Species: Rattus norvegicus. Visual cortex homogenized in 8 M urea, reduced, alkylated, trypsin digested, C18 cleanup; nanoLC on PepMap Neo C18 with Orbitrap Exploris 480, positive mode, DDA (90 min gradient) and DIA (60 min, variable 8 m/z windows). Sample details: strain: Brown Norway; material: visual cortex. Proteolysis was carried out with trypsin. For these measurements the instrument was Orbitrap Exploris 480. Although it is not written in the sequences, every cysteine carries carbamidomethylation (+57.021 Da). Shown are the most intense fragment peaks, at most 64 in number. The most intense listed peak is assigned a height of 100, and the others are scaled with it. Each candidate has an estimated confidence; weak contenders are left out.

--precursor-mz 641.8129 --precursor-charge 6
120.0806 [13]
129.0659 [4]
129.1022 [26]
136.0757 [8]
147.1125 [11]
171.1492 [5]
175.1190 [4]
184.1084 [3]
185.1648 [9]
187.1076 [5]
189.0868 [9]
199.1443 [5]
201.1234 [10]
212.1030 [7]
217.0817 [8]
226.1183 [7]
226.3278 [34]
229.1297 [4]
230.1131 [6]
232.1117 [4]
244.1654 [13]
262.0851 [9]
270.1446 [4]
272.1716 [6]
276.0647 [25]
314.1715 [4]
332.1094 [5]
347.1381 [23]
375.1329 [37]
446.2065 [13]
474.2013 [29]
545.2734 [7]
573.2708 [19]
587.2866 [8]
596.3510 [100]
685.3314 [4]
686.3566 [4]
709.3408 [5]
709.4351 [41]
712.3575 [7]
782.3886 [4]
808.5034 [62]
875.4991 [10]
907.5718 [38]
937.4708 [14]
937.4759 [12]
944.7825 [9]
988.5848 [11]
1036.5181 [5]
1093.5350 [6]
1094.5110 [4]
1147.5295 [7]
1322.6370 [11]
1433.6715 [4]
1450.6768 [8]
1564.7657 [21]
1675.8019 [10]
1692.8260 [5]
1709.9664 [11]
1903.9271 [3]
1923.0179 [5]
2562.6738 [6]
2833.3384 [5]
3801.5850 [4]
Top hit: SEDLSTGVPKPPAASILHSHSYSDEFGPSGTDFTRR
Confidence in the match: 60%
Neutral mass: 3844.834 Da
Peaks accounted for: immonium F 120.08, immonium Y 136.08, y1 175.12, a2 189.09, b2 217.08, b3 332.11, y12^2+ 685.33, y26^3+ 944.78, y9 1036.52, y10 1093.54, y32-17^2+ 1692.83